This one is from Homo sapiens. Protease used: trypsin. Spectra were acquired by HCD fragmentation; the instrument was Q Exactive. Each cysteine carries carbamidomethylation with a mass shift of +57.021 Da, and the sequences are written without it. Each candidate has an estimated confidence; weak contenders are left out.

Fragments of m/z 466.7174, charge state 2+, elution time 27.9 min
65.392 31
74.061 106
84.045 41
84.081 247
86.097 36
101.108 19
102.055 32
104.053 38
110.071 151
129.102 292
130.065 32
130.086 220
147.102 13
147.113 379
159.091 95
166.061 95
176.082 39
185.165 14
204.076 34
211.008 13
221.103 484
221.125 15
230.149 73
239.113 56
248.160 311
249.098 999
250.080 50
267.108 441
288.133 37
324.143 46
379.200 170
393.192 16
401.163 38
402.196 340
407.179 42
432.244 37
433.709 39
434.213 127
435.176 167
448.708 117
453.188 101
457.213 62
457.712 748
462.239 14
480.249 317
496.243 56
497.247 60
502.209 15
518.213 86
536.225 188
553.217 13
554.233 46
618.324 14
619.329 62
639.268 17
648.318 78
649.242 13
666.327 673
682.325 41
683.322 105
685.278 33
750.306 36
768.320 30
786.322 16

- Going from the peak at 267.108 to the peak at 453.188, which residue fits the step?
  Gap 186.080: tryptophan (W), residue mass 186.079.

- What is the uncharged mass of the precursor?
  931.420 Da, which is the difference m/z − 1.00728 multiplied by 2.

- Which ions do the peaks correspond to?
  [(74.061, "imm. T"), (84.081, "imm. K-NH3"), (101.108, "imm. K"), (102.055, "a1"), (104.053, "imm. M"), (110.071, "imm. H"), (129.102, "y1-H2O"), (130.086, "y1-NH3"), (147.113, "y1"), (159.091, "imm. W"), (230.149, "y2-H2O"), (239.113, "a2"), (248.160, "y2"), (249.098, "b2-H2O"), (250.080, "b2-NH3"), (267.108, "b2"), (288.133, "int WT"), (324.143, "int HW"), (379.200, "y3"), (393.192, "y6-H2O²⁺"), (402.196, "y6²⁺"), (435.176, "b3-H2O"), (453.188, "b3"), (457.712, "prec-H2O²⁺"), (462.239, "y4-H2O"), (480.249, "y4"), (536.225, "b4-H2O"), (554.233, "b4"), (648.318, "y5-H2O"), (666.327, "y5"), (685.278, "b5"), (786.322, "b6")]

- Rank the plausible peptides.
  Q(deam)HWTMTK (confident, 99%)

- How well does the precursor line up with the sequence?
  The error is -2.1 ppm relative to the theoretical m/z of 466.7184.

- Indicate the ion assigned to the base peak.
  The peak at m/z 249.098 is the ion b2-H2O, which here means the first 2 residues (QH), charge 1+ after loss of water.

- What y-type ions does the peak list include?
  y1, y2, y3, y4, y5 and y6.